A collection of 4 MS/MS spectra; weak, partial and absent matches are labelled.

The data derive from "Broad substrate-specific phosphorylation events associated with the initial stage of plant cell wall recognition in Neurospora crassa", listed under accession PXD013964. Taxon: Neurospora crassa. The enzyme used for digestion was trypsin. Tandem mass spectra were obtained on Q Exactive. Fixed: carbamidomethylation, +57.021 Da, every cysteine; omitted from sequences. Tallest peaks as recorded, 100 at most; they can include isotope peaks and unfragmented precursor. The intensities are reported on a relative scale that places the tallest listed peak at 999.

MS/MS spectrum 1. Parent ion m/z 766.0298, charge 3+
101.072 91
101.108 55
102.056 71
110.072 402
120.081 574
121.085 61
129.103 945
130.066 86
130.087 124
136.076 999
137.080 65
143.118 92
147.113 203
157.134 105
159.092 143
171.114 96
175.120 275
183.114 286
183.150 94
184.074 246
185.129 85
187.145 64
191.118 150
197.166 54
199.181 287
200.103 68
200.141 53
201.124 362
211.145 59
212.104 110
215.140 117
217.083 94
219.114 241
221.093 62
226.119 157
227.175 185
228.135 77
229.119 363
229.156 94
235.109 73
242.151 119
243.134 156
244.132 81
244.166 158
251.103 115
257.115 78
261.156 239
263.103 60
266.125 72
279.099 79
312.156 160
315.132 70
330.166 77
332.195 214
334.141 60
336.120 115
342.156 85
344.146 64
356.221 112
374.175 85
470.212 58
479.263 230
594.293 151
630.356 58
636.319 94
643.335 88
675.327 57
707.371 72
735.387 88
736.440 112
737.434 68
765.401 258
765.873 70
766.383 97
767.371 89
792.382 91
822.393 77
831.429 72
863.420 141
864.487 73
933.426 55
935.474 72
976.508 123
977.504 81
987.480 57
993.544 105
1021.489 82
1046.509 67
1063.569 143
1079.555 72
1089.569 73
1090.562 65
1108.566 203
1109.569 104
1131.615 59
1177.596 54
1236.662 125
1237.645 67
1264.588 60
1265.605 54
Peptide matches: {"LDYGIGFHQGWAQDIDFANK as its M+1 isotope": "moderate", "LDYGIGFHQ(+0.98)GWAQDIDFANK": "very low"}
The 1 Da shift has two readings: isotope or deamidation.
Ions assigned under the best match:
147.113 y1 +K
261.156 y2 +N
332.195 y3 +A
479.263 y4 +F
594.293 y5 +D
707.371 y6 +I
822.393 y7 +D
1021.489 y9 +AQ
1264.588 y11 +GW
229.119 b2 +LD
129.103 y1-18
130.087 y1-17
244.132 y2-17
933.426 y8-17
374.175 b3-18
201.124 a2
228.135 GIG internal
315.132 AQD internal
334.141 DFA internal
336.120 DYG internal
342.156 GFH internal
344.146 DID internal
470.212 GFHQ internal
101.072 immonium Q
101.108 immonium K
110.072 immonium H
120.081 immonium F
136.076 immonium Y
159.092 immonium W
121.085 immonium F isotope
137.080 immonium Y isotope

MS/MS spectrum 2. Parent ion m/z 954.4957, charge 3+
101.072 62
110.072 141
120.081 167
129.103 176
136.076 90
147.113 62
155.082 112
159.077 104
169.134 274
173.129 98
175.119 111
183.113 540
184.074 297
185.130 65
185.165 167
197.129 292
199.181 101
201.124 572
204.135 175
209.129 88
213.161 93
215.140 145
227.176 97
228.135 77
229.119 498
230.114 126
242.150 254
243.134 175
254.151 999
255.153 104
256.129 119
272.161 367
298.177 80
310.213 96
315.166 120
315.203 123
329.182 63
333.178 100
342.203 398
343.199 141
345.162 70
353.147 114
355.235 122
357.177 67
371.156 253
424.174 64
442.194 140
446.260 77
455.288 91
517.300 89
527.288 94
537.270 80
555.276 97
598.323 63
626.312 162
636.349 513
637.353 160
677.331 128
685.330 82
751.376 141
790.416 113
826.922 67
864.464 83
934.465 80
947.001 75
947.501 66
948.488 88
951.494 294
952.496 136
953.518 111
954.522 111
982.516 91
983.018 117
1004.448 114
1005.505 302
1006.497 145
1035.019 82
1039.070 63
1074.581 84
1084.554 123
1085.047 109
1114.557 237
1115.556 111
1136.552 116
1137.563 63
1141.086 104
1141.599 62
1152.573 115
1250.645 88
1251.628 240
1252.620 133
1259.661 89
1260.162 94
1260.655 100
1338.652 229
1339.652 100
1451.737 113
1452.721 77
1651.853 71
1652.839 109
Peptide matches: {"LSAAPGTDALALQSLLSHYSIDGGLFSR as its M+1 isotope": "very high"}
Modifications: none; Calculated monoisotopic mass: 2859.4767 Da; Cleavages seen: 18 of 27
Ions assigned:
175.119 y1 +R
636.349 y6
751.376 y7 +D
864.464 y8 +I
951.494 y9 +S
1114.557 y10 +Y
1251.628 y11 +H
626.312 y11^2+
1338.652 y12 +S
1451.737 y13 +L
1651.853 y15 +SL
947.001 y17^2+ +LQ
982.516 y18^2+ +A
1039.070 y19^2+ +L
1074.581 y20^2+ +A
1259.661 y24^2+
201.124 b2 +LS
272.161 b3 +A
343.199 b4 +A
598.323 b7 +PGT
934.465 y9-17
1250.645 y24-18^2+
183.113 b2-18
254.151 b3-18
173.129 a2
315.203 a4
948.488 p-17^3+
155.082 PG internal
159.077 SA internal
185.130 AL internal
199.181 LL-28 internal
227.176 LL internal
228.135 GGL internal
229.119 ID internal
230.114 SAA internal
242.150 LQ internal
256.129 PGT internal
329.182 LQS internal
371.156 PGTD internal
442.194 PGTDA internal
555.276 PGTDAL internal
101.072 immonium Q
110.072 immonium H
120.081 immonium F
136.076 immonium Y
255.153 b3-18 isotope
637.353 y6 isotope
947.501 y17^2+ isotope
952.496 y9 isotope
983.018 y18^2+ isotope
1115.556 y10 isotope
1260.162 y24^2+ isotope
1260.655 y24^2+ 2nd isotope
1339.652 y12 isotope

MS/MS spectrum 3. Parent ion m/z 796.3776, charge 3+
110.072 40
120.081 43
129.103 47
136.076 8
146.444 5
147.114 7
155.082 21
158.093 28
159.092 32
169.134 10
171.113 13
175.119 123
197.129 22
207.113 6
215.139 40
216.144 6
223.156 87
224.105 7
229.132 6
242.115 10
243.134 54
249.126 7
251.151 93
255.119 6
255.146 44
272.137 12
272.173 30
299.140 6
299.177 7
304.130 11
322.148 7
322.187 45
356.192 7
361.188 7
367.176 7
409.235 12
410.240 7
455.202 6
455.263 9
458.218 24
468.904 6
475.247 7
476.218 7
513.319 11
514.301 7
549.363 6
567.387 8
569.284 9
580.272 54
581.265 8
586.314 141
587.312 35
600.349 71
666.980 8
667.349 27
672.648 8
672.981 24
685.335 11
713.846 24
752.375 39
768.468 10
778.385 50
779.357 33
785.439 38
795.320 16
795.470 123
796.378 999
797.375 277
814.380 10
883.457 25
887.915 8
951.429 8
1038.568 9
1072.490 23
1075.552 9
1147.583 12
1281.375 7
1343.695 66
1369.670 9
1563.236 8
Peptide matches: {"IEAGPGSFSNGPSGGNGDAKPWQR as its M+1 isotope": "high"}
Modifications: none; Calculated monoisotopic mass: 2385.1098 Da; Cleavages seen: 8 of 23
Ions assigned:
175.119 y1 +R
586.314 y4 +PWQ
785.439 y6 +AK
1369.670 y13
685.335 y13^2+
713.846 y14^2+ +G
814.380 y16^2+ +SN
887.915 y17^2+ +F
1072.490 y22^2+
243.134 b2 +IE
158.093 y1-17
569.284 y4-17
951.429 y19-17^2+
215.139 a2
224.105 PGS-18 internal
242.115 PGS internal
120.081 immonium F
159.092 immonium W
216.144 a2 isotope
587.312 y4 isotope

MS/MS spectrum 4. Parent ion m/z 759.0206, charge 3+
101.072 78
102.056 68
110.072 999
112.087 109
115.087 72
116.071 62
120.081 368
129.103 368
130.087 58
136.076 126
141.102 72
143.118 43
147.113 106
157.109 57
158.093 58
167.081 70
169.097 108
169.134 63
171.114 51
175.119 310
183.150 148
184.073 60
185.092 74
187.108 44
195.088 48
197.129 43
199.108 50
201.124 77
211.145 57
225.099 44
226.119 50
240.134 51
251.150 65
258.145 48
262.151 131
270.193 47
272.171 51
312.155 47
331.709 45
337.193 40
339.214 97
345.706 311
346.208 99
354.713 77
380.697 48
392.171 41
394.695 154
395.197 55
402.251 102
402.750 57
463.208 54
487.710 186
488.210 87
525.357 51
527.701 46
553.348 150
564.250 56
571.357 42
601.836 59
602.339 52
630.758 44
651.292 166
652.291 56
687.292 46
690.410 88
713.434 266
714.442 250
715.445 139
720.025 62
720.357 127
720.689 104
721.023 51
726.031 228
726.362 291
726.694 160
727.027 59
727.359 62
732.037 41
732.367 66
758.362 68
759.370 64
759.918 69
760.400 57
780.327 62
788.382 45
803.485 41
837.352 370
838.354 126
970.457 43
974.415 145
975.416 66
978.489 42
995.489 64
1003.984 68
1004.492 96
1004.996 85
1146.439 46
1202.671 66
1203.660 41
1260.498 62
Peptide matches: {"RIS(+79.97)TIHLLNGDHGESTAGCR as its M+1 isotope": "moderate", "RIST(+79.97)IHLLNGDHGESTAGCR as its M+1 isotope": "very low"}
The doubt is over which residue is modified.
Ions assigned under the best match:
175.119 y1 +R
392.171 y3 +GC
463.208 y4 +A
564.250 y5 +T
651.292 y6 +S
780.327 y7 +E
837.352 y8 +G
974.415 y9 +H
487.710 y9^2+
1146.439 y11 +GD
1260.498 y12 +N
630.758 y12^2+
687.292 y13^2+ +L
270.193 b2 +RI
788.382 b6
394.695 b6^2+
970.457 b18^2+
157.109 y1-18
158.093 y1-17
339.214 b3-98
553.348 b5-98
690.410 b6-98
345.706 b6-98^2+
803.485 b7-98
402.251 b7-98^2+
1202.671 b11-98
601.836 b11-98^2+
726.031 p-98^3+
195.088 HG internal
251.150 IH internal
102.056 immonium E
110.072 immonium H
112.087 immonium R-17
346.208 b6-98^2+ isotope
395.197 b6^2+ isotope
402.750 b7-98^2+ isotope
488.210 y9^2+ isotope
602.339 b11-98^2+ isotope
652.291 y6 isotope
726.362 p-98^3+ isotope
726.694 p-98^3+ 2nd isotope
727.027 p-98^3+ 3rd isotope
838.354 y8 isotope
975.416 y9 isotope